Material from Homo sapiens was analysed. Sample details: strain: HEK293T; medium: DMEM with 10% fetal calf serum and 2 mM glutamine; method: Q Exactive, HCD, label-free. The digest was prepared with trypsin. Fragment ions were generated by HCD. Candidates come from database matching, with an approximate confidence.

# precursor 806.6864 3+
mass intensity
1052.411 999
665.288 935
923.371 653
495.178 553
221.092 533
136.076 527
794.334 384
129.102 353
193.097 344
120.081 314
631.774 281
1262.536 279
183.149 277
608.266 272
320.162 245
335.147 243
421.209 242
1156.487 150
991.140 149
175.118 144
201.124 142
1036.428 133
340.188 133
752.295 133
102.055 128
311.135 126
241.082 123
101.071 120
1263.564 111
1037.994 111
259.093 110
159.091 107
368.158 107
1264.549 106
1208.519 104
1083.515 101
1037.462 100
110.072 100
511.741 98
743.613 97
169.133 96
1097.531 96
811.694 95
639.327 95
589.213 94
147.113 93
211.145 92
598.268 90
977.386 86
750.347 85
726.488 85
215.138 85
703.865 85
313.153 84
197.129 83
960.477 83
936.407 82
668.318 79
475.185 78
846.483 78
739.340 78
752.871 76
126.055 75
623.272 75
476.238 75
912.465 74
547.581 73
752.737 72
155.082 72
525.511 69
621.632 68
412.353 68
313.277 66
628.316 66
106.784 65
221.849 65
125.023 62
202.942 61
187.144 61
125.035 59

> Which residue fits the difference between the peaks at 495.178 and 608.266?
Gap 113.088: leucine or isoleucine (L/I), residue mass 113.084.

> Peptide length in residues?
The peptide is 21 residues long.

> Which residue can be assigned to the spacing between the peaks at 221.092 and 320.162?
With a residue mass of 99.068, valine (V) matches the gap of 99.070.

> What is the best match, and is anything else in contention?
GYVTFNSSGENPLEEEGLC[Carbamidomethyl]C[Carbamidomethyl]R (99%)

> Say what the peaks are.
102.055,immonium E
120.081,immonium F
136.076,immonium Y
175.118,y1
183.149,int PL-CO
193.097,a2
201.124,int VT
211.145,int PL
221.092,b2
241.082,int EE-H2O
259.093,int EE
320.162,b3
335.147,y2
340.188,int PLE
421.209,b4
495.178,y3
598.268,int PLEEE
608.266,y4
623.272,y10-NH3^2
631.774,y10^2
665.288,y5
794.334,y6
923.371,y7
1052.411,y8
1156.487,b11
1262.536,y10

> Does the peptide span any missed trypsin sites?
Zero.

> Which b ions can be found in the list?
b2, b3, b4 and b11.